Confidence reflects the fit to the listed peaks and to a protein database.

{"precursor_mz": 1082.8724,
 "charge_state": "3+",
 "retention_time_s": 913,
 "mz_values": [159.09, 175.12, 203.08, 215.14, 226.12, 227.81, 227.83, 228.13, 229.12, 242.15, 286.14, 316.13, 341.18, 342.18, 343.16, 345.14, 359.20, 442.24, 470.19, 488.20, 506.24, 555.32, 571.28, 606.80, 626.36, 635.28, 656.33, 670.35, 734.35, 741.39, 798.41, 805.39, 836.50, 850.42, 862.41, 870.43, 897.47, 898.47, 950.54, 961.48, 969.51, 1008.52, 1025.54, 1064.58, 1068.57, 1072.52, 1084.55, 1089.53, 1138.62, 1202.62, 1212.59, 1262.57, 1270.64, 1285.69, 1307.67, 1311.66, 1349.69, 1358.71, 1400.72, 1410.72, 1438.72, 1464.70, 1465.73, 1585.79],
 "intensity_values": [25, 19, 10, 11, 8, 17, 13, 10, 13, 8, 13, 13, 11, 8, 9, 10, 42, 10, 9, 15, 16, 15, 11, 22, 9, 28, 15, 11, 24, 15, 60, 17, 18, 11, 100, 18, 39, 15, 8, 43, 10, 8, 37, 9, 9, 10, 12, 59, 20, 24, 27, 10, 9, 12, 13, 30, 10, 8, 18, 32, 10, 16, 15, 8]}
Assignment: GGIDPEKSLWEVVSDGLDFIQVGAVEM[+15.9949]PSR, probability 0.80; alternatively GGIDPDKTLWEVVSDGLDFIQVGAVEM[+15.9949]PSR, probability 0.10
Peak assignments (top candidate): 175.12: y1 +R; 359.20: y3 +PS; 506.24: y4 +M[+15.9949]; 635.28: y5 +E; 734.35: y6 +V; 805.39: y7 +A; 862.41: y8 +G; 961.48: y9 +V; 1089.53: y10 +Q; 1202.62: y11 +I; 1349.69: y12 +F; 1464.70: y13 +D; 228.13: b3 +GGI; 343.16: b4 +D; 897.47: b9; 1212.59: b11 +WE; 606.80: b11 2+; 1311.66: b12 +V; 656.33: b12 2+; 1410.72: b13 +V; 342.18: y3-NH3; 442.24: y4-CH4SO; 571.28: y5-CH4SO; 670.35: y6-CH4SO; 741.39: y7-CH4SO; 798.41: y8-CH4SO; 1025.54: y10-CH4SO; 1138.62: y11-CH4SO; 1285.69: y12-CH4SO; 1400.72: y13-CH4SO; 229.12: int. ID; 242.15: int. IQ; 286.14: int. GID; 316.13: int. WE; 159.09: W immonium

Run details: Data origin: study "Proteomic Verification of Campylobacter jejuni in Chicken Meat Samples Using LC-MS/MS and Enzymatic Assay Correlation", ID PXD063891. Experimental condition: material: bacterial colonies isolated from retail chicken meat; medium: selective agar, microaerobic, 37 °C; extract: whole-cell lysate, in-gel trypsin digest. Enzyme: trypsin. Mass spectrometer used: Orbitrap Exploris 240.